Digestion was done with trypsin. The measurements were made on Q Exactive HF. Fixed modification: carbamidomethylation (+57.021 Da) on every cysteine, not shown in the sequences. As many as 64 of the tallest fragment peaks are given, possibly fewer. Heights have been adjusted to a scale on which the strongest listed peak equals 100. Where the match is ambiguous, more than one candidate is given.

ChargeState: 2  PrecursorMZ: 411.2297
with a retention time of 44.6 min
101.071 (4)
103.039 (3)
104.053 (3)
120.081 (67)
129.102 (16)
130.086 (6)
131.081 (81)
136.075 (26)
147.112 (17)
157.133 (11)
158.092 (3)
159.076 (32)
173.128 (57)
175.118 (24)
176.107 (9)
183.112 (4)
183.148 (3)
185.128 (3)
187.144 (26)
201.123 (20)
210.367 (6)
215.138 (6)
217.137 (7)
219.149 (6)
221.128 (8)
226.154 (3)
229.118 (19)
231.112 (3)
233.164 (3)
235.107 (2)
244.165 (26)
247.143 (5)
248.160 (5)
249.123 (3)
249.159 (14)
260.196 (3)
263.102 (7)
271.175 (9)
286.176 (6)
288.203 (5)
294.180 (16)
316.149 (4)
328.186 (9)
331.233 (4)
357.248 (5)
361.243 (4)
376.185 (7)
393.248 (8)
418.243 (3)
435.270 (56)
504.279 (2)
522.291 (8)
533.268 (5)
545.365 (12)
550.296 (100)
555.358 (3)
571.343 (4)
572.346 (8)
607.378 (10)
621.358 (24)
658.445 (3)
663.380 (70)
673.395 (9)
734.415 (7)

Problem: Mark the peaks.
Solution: {"120.08": "imm(F)", "131.08": "a2", "157.13": "AI-28 internal", "158.09": "y1-17", "159.08": "b2", "175.12": "y1", "185.13": "AI internal", "201.12": "ID-28 internal", "229.12": "ID internal", "235.11": "DF-28 internal", "244.17": "a3", "263.10": "DF internal", "271.18": "y2-17", "288.20": "y2", "376.19": "IDF internal", "418.24": "y3-17", "435.27": "y3", "533.27": "y4-17", "550.30": "y4", "663.38": "y5", "734.42": "y6"}

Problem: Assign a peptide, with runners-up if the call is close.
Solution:
* SAIDFIR (confidence 99%)

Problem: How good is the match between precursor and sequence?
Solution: From the calculated m/z, 411.2294, an error of +0.7 ppm follows.

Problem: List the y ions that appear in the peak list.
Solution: y1, y2, y3, y4, y5 and y6.